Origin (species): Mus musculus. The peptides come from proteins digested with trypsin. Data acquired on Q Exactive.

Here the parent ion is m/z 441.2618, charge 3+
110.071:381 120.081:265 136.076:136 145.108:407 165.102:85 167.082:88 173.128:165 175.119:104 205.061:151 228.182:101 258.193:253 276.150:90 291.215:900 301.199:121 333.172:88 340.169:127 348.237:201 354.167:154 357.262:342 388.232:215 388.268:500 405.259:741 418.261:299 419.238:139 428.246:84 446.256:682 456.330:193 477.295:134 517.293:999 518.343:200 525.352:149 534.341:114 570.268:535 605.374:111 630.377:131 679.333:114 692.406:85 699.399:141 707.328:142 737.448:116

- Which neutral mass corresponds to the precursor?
  By the relation M = (m/z − 1.00728) × 3, M is 1320.764 Da.

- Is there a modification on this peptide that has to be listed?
  Yes, the peptide is modified: an iTRAQ 4-plex tag on the N-terminus and an iTRAQ 4-plex tag on K10.

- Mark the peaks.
  517.293 = b4 | 291.215 = y1 | 405.259 = y2 | 446.256 = b3 | 145.108 = intact tag | 418.261 = a3 | 388.232 = y2-NH3 | 518.343 = y3 | 699.399 = b6-H2O | 630.377 = b5 | 605.374 = y4 | 276.150 = b1 | 333.172 = b2 | 692.406 = y5 | 428.246 = b3-H2O

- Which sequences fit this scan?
  - (itraq4)-MGLALSSLNK(itraq4) | 0.99

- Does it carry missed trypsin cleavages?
  No missed cleavages.

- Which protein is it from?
  Small glutamine-rich tetratricopeptide repeat-containing protein alpha (Sgta, Q8BJU0), residues 166 to 175.

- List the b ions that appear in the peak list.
  b1, b2, b3, b4 and b5.